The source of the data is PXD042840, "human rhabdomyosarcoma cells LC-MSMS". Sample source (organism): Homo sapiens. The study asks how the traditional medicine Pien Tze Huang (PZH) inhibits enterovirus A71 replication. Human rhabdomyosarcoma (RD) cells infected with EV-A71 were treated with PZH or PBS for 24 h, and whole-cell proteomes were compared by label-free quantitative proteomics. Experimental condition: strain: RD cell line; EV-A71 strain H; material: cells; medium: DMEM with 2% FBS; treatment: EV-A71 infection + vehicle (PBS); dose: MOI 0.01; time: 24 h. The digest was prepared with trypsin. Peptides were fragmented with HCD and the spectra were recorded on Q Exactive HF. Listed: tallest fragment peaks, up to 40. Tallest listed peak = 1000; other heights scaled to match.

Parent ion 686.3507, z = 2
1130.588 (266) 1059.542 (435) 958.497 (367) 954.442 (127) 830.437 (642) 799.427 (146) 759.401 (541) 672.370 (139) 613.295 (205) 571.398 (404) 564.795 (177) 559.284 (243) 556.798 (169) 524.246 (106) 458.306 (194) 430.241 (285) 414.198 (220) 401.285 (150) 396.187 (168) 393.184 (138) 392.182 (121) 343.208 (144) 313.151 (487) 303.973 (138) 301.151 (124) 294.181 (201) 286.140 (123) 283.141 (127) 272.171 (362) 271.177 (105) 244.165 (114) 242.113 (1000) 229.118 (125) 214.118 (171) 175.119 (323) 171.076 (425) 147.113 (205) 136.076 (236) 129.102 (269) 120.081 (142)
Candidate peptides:
1) [+42.0106]-AGAATQASLESAPR, 99%
Chemical formula: C56H94N18O22
Explained intensity: 67%
Backbone bonds with an ion: 12 of 13
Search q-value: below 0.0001
From protein: Queuine tRNA-ribosyltransferase catalytic subunit 1 (QTRT1, Q9BXR0)
Position in protein: 2-15
Protein's organism: Homo sapiens
Measured neutral mass: 1370.687 Da
Residues whose order the peaks leave open: A1-G2
Ion assignments: 171.08 b2 | 175.12 y1 | 214.12 a3 | 242.11 b3 | 272.17 y2 | 283.14 internal ATQ-H2O | 301.15 internal ATQ | 313.15 b4 | 343.21 y3 | 396.19 b5-H2O | 414.20 b5 | 430.24 y4 | 524.25 b6-H2O | 559.28 y5 | 613.30 b7 | 672.37 y6 | 759.40 y7 | 830.44 y8 | 958.50 y9 | 1059.54 y10 | 1130.59 y11